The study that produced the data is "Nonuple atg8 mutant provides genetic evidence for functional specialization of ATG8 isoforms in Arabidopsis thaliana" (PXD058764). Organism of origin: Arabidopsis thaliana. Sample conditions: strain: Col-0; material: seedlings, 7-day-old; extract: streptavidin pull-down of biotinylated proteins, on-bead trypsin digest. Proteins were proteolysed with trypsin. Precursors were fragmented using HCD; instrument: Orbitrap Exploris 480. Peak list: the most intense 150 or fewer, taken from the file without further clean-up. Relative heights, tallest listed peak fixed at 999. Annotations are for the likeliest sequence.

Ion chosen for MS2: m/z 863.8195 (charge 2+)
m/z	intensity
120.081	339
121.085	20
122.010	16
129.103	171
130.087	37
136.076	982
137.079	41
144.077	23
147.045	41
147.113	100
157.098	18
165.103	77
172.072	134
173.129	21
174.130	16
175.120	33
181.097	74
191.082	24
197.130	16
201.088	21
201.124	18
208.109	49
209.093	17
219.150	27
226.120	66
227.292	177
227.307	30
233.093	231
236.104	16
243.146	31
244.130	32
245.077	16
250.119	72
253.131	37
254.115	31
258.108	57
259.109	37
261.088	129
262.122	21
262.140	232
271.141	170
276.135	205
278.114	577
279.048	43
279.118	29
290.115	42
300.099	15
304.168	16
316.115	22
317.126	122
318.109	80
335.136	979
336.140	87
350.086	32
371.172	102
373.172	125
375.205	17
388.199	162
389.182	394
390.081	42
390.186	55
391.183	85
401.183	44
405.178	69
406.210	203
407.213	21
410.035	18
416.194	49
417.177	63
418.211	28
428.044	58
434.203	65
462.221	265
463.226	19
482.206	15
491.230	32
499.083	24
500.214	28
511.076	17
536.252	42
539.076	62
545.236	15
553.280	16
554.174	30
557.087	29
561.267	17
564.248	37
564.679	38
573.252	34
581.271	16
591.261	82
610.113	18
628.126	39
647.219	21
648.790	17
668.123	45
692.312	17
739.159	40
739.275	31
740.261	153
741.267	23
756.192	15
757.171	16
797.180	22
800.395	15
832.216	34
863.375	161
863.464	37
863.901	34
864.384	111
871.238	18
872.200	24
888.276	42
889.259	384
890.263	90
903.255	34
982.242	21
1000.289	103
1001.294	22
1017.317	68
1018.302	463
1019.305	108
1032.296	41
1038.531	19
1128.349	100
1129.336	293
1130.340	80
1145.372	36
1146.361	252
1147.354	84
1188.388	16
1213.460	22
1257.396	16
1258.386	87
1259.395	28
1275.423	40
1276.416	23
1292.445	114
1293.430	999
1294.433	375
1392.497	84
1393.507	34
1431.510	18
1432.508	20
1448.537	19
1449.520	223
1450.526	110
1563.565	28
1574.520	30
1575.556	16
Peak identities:
- 147.113: y1+ +K
- 262.140: y2+ +D
- 391.183: y3+ +E
- 462.221: y4+ +A
- 591.261: y5+ +Q[Deamidated]
- 740.261: y6+ +C[Methylthio]
- 889.259: y7+ +C[Methylthio]
- 1018.302: y8+ +E
- 1146.361: y9+ +Q
- 1293.430: y10+ +F
- 647.219: y10++
- 1392.497: y11+ +V
- 1449.520: y12+ +G
- 1563.565: y13+ +N
- 278.114: b2+ +YN
- 335.136: b3+ +G
- 434.203: b4+ +V
- 581.271: b5+ +F
- 129.103: y1-H2O+
- 130.087: y1-NH3+
- 244.130: y2-H2O+
- 373.172: y3-H2O+
- 573.252: y5-H2O+
- 1000.289: y8-H2O+
- 1128.349: y9-H2O+
- 1129.336: y9-NH3+
- 564.679: y9-H2O++
- 1275.423: y10-H2O+
- 1431.510: y12-H2O+
- 261.088: b2-NH3+
- 317.126: b3-H2O+
- 318.109: b3-NH3+
- 416.194: b4-H2O+
- 417.177: b4-NH3+
- 564.248: b5-NH3+
- 692.312: b6-NH3+
- 250.119: a2+
- 406.210: a4+
- 553.280: a5+
- 144.077: internal NG-CO
- 157.098: internal GV
- 172.072: internal NG
- 201.088: internal Q[Deamidated]A
- 245.077: internal ED
- 258.108: internal QE
- 271.141: internal NGV
- 276.135: internal FQ
- 279.048: internal EC[Methylthio]
- 304.168: internal GVF
- 316.115: internal AED
- 350.086: internal C[Methylthio]Q[Deamidated]A
- 375.205: internal VFQ
- 405.178: internal FQE
- 410.035: internal EC[Methylthio]C[Methylthio]-H2O
- 418.211: internal NGVF
- 428.044: internal EC[Methylthio]C[Methylthio]
- 499.083: internal C[Methylthio]C[Methylthio]Q[Deamidated]A
- 554.174: internal FQEC[Methylthio]
- 557.087: internal EC[Methylthio]C[Methylthio]Q[Deamidated]
- 120.081: imm. F
- 136.076: imm. Y
- 121.085: imm. F 13C
- 137.079: imm. Y 13C
- 279.118: b2+ 13C
- 336.140: b3+ 13C
- 407.213: a4+ 13C
- 463.226: y4+ 13C
- 741.267: y6+ 13C
- 890.263: y7+ 13C
- 1001.294: y8-H2O+ 13C
- 1019.305: y8+ 13C
- 1130.340: y9-NH3+ 13C
- 1147.354: y9+ 13C
- 1276.416: y10-H2O+ 13C
- 1294.433: y10+ 13C
- 1393.507: y11+ 13C
- 1432.508: y12-H2O+ 13C
- 1450.526: y12+ 13C
Rank 1: YNGVFQEC[Methylthio]C[Methylthio]Q[Deamidated]AEDK - good, 90%
Formula: C70H103N17O26S4
Theoretical neutral mass: 1725.6143 Da
Error: +5.9 ppm
Explained intensity: 75%
Precursor neutral mass: 1725.624 Da